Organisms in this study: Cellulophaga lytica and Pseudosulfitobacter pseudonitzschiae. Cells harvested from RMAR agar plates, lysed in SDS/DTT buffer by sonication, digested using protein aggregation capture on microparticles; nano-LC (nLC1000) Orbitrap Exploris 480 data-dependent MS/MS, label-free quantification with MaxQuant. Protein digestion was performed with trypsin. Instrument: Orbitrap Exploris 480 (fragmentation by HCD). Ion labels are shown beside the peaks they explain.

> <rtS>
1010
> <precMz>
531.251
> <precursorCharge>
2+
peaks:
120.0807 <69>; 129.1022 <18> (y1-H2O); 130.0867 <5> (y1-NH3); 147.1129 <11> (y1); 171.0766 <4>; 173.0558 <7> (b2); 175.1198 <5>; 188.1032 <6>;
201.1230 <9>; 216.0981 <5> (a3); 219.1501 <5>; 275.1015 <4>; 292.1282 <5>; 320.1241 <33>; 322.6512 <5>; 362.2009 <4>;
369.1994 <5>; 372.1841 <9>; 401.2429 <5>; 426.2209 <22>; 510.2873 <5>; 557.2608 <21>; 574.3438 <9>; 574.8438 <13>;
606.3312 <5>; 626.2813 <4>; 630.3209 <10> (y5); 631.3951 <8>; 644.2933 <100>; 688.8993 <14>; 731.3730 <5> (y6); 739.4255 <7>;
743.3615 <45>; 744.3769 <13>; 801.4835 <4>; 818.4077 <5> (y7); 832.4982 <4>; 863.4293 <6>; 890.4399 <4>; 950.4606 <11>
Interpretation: GDASTPEAWK
ID confidence: strong, 90%
Runners-up: -
Molecular formula: C46H68N12O17
Explained intensity: 12%
Bond coverage: 5 of 9
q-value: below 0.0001
Protein match: TonB-dependent receptor plug (Celly_1082, F0REV6)
Residues: 765-774
Observed mass: 1060.487 Da
Probably mixed in: DGFVSMGHGR [z=2] - 175.1198 y1, 320.1241 b3, 369.1994 y3, 426.2209 y4, 557.2608 y5, 644.2933 y6, 743.3615 y7